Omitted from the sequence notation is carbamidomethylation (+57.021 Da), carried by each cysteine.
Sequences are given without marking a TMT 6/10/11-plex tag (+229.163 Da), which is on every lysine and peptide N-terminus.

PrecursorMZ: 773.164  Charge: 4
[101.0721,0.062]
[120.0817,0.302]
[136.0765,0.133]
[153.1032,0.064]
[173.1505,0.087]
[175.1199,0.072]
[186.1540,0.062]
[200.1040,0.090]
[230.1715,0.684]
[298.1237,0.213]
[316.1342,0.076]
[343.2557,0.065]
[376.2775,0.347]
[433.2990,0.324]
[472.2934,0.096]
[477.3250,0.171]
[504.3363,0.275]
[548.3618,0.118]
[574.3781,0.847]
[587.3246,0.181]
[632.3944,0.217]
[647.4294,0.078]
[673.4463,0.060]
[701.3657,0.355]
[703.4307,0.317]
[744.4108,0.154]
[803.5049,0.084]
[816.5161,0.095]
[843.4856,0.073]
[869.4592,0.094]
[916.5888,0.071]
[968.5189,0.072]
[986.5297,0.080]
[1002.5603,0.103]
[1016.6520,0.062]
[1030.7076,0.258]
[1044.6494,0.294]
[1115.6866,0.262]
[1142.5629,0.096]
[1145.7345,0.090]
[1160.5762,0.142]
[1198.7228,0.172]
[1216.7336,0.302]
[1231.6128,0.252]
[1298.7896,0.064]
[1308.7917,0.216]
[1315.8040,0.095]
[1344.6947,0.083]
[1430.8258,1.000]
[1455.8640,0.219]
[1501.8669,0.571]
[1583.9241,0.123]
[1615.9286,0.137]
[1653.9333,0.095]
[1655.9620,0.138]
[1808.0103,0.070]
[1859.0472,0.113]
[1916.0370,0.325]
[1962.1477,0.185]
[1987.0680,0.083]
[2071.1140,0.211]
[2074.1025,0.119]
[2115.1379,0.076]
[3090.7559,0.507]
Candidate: LEDNAPM(+15.99)SAGGFAQFYDKVPTK, probability 99%
Chemical formula: C131[13C]12H220N29[15N]3O41S; Calculated monoisotopic mass: 3088.6148 Da; Intensity explained: 36%; Backbone bonds with an ion: 15 of 21
Interpreted peaks:
immonium Q 101.07
immonium F 120.08
immonium Y 136.08
cleaved tag 230.17
int APM(+15.99) 316.13
b1 343.26
y1 376.28
b2 472.29
y2 477.33
y3 574.38
b3 587.32
y4 673.45
b4 701.37
b6 869.46
y5 1030.71
y6 1145.73
y7 1308.79
y8 1455.86
y9 1583.92
y12 1859.05

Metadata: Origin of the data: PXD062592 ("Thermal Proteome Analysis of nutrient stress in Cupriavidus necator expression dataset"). The sample was prepared from Cupriavidus necator H16. The sample: strain: H16; material: cells. The sample was digested using trypsin. Spectra were acquired on Q Exactive. Note that fragments of known charge are reported as if singly charged.